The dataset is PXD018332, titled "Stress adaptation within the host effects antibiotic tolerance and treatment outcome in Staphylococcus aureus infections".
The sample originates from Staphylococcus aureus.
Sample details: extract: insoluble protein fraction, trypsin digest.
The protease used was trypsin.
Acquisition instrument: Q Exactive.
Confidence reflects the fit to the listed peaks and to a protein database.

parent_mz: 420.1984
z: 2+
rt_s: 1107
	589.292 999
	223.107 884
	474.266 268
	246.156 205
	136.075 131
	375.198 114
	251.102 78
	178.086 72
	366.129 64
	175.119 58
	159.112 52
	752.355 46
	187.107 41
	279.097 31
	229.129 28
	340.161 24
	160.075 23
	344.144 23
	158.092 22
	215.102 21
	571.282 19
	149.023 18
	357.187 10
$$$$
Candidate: SYDVEAR, very strong, 99%
Modifications: none
Share of listed intensity explained: 94%
Bonds covered: 6 of 6
Order taken from the database: none
Ion assignments: 175.119 (y1) | 246.156 (y2) | 375.198 (y3) | 474.266 (y4) | 589.292 (y5) | 752.355 (y6) | 251.102 (b2) | 366.129 (b3) | 158.092 (y1-NH3) | 229.129 (y2-NH3) | 357.187 (y3-H2O) | 571.282 (y5-H2O) | 223.107 (a2) | 187.107 (int. DV-CO) | 215.102 (int. DV) | 279.097 (int. YD) | 344.144 (int. DVE) | 136.075 (imm(Y))